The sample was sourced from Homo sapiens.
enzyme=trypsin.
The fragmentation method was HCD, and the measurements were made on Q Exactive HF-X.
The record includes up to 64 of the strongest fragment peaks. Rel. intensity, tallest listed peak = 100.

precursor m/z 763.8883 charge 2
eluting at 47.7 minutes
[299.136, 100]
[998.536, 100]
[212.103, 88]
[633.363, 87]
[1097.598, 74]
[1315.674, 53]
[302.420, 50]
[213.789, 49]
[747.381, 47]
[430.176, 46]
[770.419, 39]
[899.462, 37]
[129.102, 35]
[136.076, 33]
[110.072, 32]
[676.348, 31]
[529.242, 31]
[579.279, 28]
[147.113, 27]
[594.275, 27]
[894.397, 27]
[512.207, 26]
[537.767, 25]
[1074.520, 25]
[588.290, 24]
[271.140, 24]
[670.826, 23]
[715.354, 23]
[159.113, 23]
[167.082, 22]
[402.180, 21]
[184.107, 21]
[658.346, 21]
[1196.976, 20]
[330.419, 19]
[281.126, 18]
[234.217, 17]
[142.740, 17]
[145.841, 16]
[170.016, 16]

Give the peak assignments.
y1 +K 147.113; y5 633.363; y6 +H 770.419; y7 +E 899.462; y8 +V 998.536; y9 +V 1097.598; y11 +SM 1315.674; y11^2+ 658.346; y12^2+ +N 715.354; b2 +PN 212.103; b3 +S 299.136; b4 +M 430.176; b5 +V 529.242; y1-H2O 129.102; b3-H2O 281.126; a2 184.107; a3 271.140; a4 402.180; immonium H 110.072

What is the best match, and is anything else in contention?
PNSMVVEHPEFLK - high, 99%

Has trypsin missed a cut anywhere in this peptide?
Zero missed sites.